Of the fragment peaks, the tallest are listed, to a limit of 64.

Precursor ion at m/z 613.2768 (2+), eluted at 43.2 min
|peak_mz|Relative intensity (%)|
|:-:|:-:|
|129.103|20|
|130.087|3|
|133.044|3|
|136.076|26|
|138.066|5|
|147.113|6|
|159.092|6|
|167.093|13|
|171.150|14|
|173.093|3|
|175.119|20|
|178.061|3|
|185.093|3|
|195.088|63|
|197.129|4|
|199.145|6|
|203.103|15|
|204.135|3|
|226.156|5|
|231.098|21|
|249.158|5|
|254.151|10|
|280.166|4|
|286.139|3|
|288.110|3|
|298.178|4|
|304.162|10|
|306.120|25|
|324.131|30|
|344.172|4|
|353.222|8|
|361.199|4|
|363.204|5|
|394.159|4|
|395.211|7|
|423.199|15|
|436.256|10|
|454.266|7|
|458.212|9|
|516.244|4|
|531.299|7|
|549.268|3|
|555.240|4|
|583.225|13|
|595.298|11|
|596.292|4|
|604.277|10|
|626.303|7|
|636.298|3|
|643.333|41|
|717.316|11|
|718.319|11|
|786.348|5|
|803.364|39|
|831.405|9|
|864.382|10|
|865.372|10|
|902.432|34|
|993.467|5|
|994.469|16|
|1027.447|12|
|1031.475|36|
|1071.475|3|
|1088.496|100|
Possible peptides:
  HGEVC(+57.02)PANWR (confidence 90%)
PTMs: carbamidomethylation on C5; Elemental formula: C52H76N18O15S; Calculated monoisotopic mass: 1224.5458 Da; Explained intensity: 60%; Backbone bonds with an ion: 7 of 9; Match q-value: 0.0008; Organism: Bombyx mori; Measured neutral mass: 1224.539 Da; Order not shown by the fragments: P6-N8
Assignments: immonium C(cam) = 133.044; immonium W = 159.092; a(2) = 167.093; y(1) = 175.119; b(2) = 195.088; GEV internal = 286.139; b(3)-H2O = 306.120; b(3) = 324.131; y(2)-NH3 = 344.172; y(2) = 361.199; b(4) = 423.199; y(3)-NH3 = 458.212; y(8)++ = 516.244; b(5) = 583.225; precursor-H2O++ = 604.277; y(5)-NH3 = 626.303; y(5) = 643.333; y(6) = 803.364; b(8) = 865.372; y(7) = 902.432; y(8) = 1031.475; y(9)-NH3 = 1071.475; y(9) = 1088.496

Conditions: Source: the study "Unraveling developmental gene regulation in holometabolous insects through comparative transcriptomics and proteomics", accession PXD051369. Sample from Bombyx mori. The sample: material: whole animal; time: egg, freshly laid (white); stage: egg. Digestion was done with trypsin. Fragment spectra were generated by HCD and measured on Orbitrap Exploris 480.